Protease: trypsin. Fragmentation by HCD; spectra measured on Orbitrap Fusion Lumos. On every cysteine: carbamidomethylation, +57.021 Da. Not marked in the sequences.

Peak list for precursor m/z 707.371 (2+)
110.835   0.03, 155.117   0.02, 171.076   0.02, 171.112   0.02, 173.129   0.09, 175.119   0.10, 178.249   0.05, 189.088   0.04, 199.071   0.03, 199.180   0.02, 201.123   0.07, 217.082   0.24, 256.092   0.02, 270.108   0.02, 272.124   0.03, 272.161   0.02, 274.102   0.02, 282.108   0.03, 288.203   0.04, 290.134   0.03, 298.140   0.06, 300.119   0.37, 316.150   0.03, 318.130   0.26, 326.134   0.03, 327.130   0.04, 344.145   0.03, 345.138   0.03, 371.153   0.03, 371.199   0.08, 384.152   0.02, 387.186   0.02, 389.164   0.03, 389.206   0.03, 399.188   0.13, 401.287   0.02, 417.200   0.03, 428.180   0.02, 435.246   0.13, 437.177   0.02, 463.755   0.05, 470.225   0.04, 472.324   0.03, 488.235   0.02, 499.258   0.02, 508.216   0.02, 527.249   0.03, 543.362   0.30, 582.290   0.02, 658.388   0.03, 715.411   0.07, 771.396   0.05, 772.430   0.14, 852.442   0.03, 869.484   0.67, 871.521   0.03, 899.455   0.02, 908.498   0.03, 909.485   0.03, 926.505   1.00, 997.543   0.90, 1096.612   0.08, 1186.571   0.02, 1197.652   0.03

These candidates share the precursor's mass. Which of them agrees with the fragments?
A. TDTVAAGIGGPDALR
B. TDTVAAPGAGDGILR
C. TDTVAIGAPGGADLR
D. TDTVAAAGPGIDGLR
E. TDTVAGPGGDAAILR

Answer: E, TDTVAGPGGDAAILR. Matches (b and y ions) = 11 for A, 12 for B, 11 for C, 11 for D and 19 for E.

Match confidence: 0.99
Peak identities:
* 171.112 = int VA
* 173.129 = int TV-28
* 175.119 = y1
* 189.088 = a2
* 199.071 = b2-18
* 201.123 = int TV
* 217.082 = b2
* 272.161 = int TVA
* 288.203 = y2
* 290.134 = a3
* 298.140 = int DTV-18
* 300.119 = b3-18
* 316.150 = int DTV
* 318.130 = b3
* 327.130 = int PGGD
* 387.186 = int DTVA
* 389.206 = a4
* 399.188 = b4-18
* 401.287 = y3
* 417.200 = b4
* 435.246 = y9(2+)
* 463.755 = y10(2+)
* 470.225 = b5-18
* 472.324 = y4
* 488.235 = b5
* 527.249 = b6-18
* 543.362 = y5
* 658.388 = y6
* 715.411 = y7
* 772.430 = y8
* 869.484 = y9
* 908.498 = y10-18
* 909.485 = y10-17
* 926.505 = y10
* 997.543 = y11
* 1096.612 = y12
* 1197.652 = y13